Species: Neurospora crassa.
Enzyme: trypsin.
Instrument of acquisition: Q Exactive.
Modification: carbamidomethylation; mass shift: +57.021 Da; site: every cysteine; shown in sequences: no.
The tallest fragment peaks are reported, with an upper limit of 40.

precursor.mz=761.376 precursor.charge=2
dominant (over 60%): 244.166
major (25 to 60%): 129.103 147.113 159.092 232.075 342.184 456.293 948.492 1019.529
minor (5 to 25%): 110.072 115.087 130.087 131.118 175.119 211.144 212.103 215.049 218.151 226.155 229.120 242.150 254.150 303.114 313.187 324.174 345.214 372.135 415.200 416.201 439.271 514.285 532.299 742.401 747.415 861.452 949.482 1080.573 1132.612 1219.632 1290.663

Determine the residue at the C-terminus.
Arginine, written R.

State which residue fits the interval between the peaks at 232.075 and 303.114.
The step is 71.039; alanine (A) has residue mass 71.037 and matches it.

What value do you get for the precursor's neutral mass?
It is 1520.737 Da, since (m/z − 1.00728) × 2 gives that value.

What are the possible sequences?
ACASLASNYQPLAR, very high, 99%

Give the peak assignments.
175.119,y1
456.293,y4
747.415,y6
861.452,y7
948.492,y8
1019.529,y9
1132.612,y10
1219.632,y11
232.075,b2
303.114,b3
439.271,y4-NH3
372.135,b4-H2O

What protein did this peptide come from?
Serine/threonine-protein kinase TOR (NCU05608, Q7S6V7), residues 1166 to 1179.

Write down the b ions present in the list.
b2 and b3.